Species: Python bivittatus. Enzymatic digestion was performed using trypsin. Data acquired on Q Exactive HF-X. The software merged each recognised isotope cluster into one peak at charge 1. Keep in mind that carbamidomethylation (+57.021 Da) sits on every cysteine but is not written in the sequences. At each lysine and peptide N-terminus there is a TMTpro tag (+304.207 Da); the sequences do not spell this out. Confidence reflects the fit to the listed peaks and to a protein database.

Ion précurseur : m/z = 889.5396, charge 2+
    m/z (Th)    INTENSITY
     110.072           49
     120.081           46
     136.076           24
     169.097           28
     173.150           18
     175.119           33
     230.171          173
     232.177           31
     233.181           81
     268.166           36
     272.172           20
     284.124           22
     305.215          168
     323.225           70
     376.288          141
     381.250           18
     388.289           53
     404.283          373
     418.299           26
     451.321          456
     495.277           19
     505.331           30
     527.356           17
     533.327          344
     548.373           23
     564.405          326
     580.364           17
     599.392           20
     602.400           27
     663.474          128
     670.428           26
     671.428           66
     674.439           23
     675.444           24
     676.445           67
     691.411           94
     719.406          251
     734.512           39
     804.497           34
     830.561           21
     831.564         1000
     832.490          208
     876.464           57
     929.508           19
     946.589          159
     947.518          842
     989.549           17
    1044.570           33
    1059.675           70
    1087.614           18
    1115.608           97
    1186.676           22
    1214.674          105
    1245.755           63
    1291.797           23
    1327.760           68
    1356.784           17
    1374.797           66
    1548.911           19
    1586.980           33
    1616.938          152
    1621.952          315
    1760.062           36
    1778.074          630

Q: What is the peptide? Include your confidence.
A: {"VEWLDPAVLK": "confident"}

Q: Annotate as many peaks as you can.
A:
y1 +K 451.321
y2 +L 564.405
y3 +V 663.474
y4 +A 734.512
y5 +P 831.564
y6 +D 946.589
y7 +L 1059.675
y8 +W 1245.755
y9 +E 1374.797
b1 +V 404.283
b2 +E 533.327
b3 +W 719.406
b4 +L 832.490
b5 +D 947.518
b6 +P 1044.570
b7 +A 1115.608
b8 +V 1214.674
b9 +L 1327.760
y9-H2O 1356.784
b5-H2O 929.508
a1 376.288
a2 505.331
a3 691.411
a4 804.497
a7 1087.614
a8 1186.676
parent 1778.074
PA internal 169.097
PAV internal 268.166
DPA internal 284.124
PAVL internal 381.250
whole tag 305.215

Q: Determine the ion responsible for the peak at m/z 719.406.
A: The signal at m/z 719.406 is annotated b3: the first 3 residues (VEW), charge 1+.

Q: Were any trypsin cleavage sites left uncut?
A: Count: 0.